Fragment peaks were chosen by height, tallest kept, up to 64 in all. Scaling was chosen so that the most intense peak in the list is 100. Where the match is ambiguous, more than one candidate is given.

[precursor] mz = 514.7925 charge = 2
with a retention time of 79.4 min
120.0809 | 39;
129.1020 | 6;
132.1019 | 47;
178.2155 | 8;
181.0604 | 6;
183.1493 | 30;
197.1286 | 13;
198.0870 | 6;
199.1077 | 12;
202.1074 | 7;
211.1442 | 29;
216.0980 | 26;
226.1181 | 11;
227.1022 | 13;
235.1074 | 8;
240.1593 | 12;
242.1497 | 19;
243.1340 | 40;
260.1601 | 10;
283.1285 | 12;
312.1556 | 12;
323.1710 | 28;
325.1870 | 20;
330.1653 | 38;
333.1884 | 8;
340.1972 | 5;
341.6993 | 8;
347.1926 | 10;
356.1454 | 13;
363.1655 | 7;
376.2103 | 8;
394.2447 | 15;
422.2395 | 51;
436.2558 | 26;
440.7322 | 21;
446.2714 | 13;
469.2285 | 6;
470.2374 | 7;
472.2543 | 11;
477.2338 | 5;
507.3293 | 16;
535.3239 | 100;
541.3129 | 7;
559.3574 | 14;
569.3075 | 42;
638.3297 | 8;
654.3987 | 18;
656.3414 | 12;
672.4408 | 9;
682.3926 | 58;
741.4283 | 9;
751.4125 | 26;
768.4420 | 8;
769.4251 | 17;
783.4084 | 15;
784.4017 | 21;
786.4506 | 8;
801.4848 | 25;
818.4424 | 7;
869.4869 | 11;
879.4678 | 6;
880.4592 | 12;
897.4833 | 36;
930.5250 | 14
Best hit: LPPQVFSQL, probability 95%
Modifications: none; Monoisotopic mass: 1027.5702 Da; Mass error: +0.2 ppm; Cleavages seen: 6 of 8; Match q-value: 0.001; Measured neutral mass: 1027.570 Da; Residues whose order the peaks leave open: L1-P2, P3-Q4
Peak labels: 120.0809 (imm(F)); 132.1019 (y1); 183.1493 (a2); 198.0870 (internal-SQ-H2O); 211.1442 (b2); 216.0980 (internal-SQ); 226.1181 (internal-PQ); 235.1074 (internal-FS); 242.1497 (y2-H2O); 243.1340 (y2-NH3); 260.1601 (y2); 323.1710 (internal-PPQ); 325.1870 (internal-PQV); 330.1653 (y3-NH3); 347.1926 (y3); 363.1655 (internal-FSQ); 422.2395 (internal-PPQV); 436.2558 (b4); 472.2543 (internal-PQVF); 477.2338 (y4-NH3); 507.3293 (a5); 535.3239 (b5); 569.3075 (internal-PPQVF); 654.3987 (a6); 656.3414 (internal-PPQVFS); 682.3926 (b6); 741.4283 (a7); 751.4125 (b7-H2O); 769.4251 (b7); 818.4424 (y7); 869.4869 (a8); 879.4678 (b8-H2O); 880.4592 (b8-NH3); 897.4833 (b8)

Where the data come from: The sample under study is from Homo sapiens. The sample: extract: HLA-I bound peptides (immunoprecipitation). No protease digestion was performed before the peptides were measured. The fragmentation method was HCD, and the measurements were made on Orbitrap Fusion Lumos.